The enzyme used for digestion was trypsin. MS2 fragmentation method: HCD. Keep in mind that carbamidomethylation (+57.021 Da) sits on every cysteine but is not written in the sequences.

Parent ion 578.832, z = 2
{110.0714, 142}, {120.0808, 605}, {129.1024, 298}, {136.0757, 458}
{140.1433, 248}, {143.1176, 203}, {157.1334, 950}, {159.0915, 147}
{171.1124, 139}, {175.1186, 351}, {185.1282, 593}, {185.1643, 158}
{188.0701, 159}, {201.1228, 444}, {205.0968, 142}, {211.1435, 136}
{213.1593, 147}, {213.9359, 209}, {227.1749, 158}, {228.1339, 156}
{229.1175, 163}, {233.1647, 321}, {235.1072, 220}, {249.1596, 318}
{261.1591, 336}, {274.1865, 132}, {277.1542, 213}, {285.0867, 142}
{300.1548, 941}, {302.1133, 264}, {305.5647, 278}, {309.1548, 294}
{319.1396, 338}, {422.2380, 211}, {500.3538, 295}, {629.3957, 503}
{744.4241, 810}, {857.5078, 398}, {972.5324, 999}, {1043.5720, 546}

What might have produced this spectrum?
{"LADLDELLVR": 0.99}

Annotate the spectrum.
175.12 y1 | 274.19 y2 | 500.35 y4 | 629.40 y5 | 744.42 y6 | 857.51 y7 | 972.53 y8 | 1043.57 y9 | 185.13 b2 | 300.15 b3 | 157.13 a2 | 185.16 int. LV-CO | 201.12 int. DL-CO | 213.16 int. LV | 227.17 int. LL | 229.12 int. DL

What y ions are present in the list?
y1, y2, y4, y5, y6, y7, y8 and y9.

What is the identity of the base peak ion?
m/z 972.5324 is y8: the last 8 residues (DLDELLVR), charge 1+.

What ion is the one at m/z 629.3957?
The m/z 629.3957 peak is y5, meaning the last 5 residues (ELLVR), charge 1+.

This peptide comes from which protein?
Basement membrane-specific heparan sulfate proteoglycan core protein (Hspg2, Q05793), residues 1485 to 1494.